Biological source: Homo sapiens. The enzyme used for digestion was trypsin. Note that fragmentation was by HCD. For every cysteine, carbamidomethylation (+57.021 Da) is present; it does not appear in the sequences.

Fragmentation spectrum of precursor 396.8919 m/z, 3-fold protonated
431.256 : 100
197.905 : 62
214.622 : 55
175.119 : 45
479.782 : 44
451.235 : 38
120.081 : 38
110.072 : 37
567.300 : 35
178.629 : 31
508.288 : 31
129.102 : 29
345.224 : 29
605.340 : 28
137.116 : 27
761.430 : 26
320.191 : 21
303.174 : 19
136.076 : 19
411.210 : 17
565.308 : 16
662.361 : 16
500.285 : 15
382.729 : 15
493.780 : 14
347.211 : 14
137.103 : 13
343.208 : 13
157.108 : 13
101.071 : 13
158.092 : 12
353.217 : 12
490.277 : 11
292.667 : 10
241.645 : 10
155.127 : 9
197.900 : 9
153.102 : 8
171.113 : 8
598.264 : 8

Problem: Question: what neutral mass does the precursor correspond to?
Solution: Taking the proton mass 1.00728 off the m/z and then multiplying by 3 gives 1187.654 Da.

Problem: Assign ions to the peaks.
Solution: y1 +R 175.119 | y3 +GI 345.224 | y4 +Y 508.288 | y5 +P 605.340 | y5^2+ 303.174 | y6 +G 662.361 | y7 +V 761.430 | b2^2+ +RR 157.108 | b3^2+ +D 214.622 | b5^2+ +VG 292.667 | b8^2+ +PYG 451.235 | y1-NH3 158.092 | y4-H2O 490.277 | b3-NH3 411.210 | b5-NH3 567.300 | internal GI 171.113 | Imm-Y 136.076

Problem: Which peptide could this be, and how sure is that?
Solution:
1. RRDVGPYGIR | near certain, 99%